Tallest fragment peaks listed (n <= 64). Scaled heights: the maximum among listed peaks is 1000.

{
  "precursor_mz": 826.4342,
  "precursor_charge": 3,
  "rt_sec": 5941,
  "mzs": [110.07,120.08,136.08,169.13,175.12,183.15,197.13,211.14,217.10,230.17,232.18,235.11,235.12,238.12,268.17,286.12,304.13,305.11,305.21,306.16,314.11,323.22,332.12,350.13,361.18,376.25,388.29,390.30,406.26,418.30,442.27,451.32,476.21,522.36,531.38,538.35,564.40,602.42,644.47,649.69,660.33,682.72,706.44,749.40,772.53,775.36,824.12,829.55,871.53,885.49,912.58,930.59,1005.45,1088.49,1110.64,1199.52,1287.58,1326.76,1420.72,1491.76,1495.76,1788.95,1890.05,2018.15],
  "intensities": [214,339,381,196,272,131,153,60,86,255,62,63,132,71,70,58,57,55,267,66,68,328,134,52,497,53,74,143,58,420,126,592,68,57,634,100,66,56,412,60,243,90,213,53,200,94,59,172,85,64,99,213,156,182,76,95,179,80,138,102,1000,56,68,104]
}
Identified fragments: 175.12 [y1 +R] | 361.18 [y3 +GE] | 476.21 [y4 +D] | 660.33 [y6 +AI] | 775.36 [y7 +D] | 1005.45 [y9 +TE] | 418.30 [b1 +[+304.2071]-I] | 531.38 [b2 +L] | 644.47 [b3 +L] | 772.53 [b4 +Q] | 829.55 [b5 +G] | 930.59 [b6 +T] | 1088.49 [y10-CH4SO] | 1287.58 [y12-CH4SO] | 912.58 [b6-H2O] | 390.30 [a1] | 268.17 [int(PVA)] | 305.21 [cleaved tag]
Likeliest peptide: [+304.2071]-ILLQGTPVAQM[+15.9949]TEDAIDGER
Certainty: confident
Mods: a TMTpro tag on the N-terminus and oxidation on M11
Chemical formula: C99[13C]7H178N26[15N]2O37S
Theoretical neutral mass: 2476.2804 Da
Precursor error: +0.2 ppm
Explained intensity: 40%
Bond coverage: 12 of 19
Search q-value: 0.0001
Taxon: Bos taurus
Neutral mass: 2476.281 Da
Order not fixed by the main ion series: P7-M11, T12-E13, A15-I16, G18-E19

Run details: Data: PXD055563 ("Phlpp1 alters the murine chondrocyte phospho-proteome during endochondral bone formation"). Sample source (organism): Mus musculus. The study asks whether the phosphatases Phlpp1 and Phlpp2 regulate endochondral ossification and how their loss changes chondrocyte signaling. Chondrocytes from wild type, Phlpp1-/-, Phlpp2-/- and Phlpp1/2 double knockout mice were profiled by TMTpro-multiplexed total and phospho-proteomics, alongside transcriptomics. Conditions of this sample: material: chondrocytes; extract: total protein (unenriched); fraction: 07. Protein digestion was performed with trypsin. Measurements were performed with Orbitrap Fusion Lumos as the instrument.